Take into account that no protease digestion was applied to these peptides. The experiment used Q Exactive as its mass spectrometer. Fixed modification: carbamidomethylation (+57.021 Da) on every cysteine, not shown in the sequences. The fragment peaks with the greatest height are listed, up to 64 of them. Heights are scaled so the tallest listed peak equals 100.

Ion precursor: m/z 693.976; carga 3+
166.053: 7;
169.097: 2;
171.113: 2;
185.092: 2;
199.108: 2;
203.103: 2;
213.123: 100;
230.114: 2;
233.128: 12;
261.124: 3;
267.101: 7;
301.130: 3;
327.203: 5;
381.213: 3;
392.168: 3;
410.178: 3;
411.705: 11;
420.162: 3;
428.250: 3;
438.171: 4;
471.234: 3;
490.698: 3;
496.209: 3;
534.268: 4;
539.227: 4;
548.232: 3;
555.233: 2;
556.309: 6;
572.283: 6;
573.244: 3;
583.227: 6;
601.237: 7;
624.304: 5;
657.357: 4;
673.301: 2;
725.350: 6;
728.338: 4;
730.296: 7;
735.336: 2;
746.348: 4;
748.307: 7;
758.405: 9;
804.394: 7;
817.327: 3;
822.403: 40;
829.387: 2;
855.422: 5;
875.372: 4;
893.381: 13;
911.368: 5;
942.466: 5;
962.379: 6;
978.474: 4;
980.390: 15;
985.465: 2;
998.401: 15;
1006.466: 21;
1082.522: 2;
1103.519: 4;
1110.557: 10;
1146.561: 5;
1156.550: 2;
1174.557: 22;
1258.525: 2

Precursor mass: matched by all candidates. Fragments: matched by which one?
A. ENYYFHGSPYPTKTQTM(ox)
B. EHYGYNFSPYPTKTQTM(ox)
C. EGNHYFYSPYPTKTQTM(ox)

Which one? C, EGNHYFYSPYPTKTQTM(ox).

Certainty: very high
Marked peaks:
166.053	y1+
267.101	y2+
496.209	y4+
624.304	y5+
725.350	y6+
822.403	y7+
411.705	y7++
985.465	y8+
1082.522	y9+
438.171	b4+
601.237	b5+
748.307	b6+
911.368	b7+
998.401	b8+
548.232	b9++
1258.525	b10+
203.103	y2-CH4SO+
758.405	y7-CH4SO+
804.394	y7-H2O+
420.162	b4-H2O+
583.227	b5-H2O+
730.296	b6-H2O+
980.390	b8-H2O+
490.698	b8-H2O++
539.227	b9-H2O++
410.178	a4+
573.244	a5+
327.203	int PTK
428.250	int PTKT
556.309	int PTKTQ
657.357	int PTKTQT